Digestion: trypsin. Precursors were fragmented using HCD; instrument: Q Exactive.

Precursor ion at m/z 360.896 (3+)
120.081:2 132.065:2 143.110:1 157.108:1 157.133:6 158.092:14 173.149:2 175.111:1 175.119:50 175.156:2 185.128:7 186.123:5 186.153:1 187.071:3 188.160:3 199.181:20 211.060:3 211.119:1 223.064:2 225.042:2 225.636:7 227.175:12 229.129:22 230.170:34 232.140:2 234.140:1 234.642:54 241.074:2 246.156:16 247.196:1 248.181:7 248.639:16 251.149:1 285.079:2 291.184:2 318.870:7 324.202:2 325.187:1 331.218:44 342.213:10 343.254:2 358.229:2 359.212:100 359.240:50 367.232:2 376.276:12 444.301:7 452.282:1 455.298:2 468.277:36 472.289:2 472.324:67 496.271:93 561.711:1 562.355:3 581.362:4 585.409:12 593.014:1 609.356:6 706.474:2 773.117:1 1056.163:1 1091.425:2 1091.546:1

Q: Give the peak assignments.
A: 175.119 is y1, 246.156 is y2, 359.240 is y3, 472.324 is y4, 585.409 is y5, 359.212 is b1, 496.271 is b2, 248.639 is b2^2+, 609.356 is b3, 157.108 is y1-H2O, 158.092 is y1-NH3, 229.129 is y2-NH3, 342.213 is y3-NH3, 455.298 is y4-NH3, 331.218 is a1, 468.277 is a2, 581.362 is a3, 157.133 is int LA-CO, 185.128 is int LA, 199.181 is int LL-CO, 227.175 is int LL, 251.149 is int HL, 230.170 is whole tag

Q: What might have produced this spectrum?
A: [+229.1629]-EHLLLAR
ID confidence: near certain

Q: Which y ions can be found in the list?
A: y1, y2, y3, y4 and y5.

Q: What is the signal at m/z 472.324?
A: Peak m/z 472.324 -> y4: the last 4 residues (LLAR), charge 1+.

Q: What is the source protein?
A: Elongation factor Tu, mitochondrial (TUFM, P49411), residues 166 to 172.

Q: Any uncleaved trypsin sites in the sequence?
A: There are none.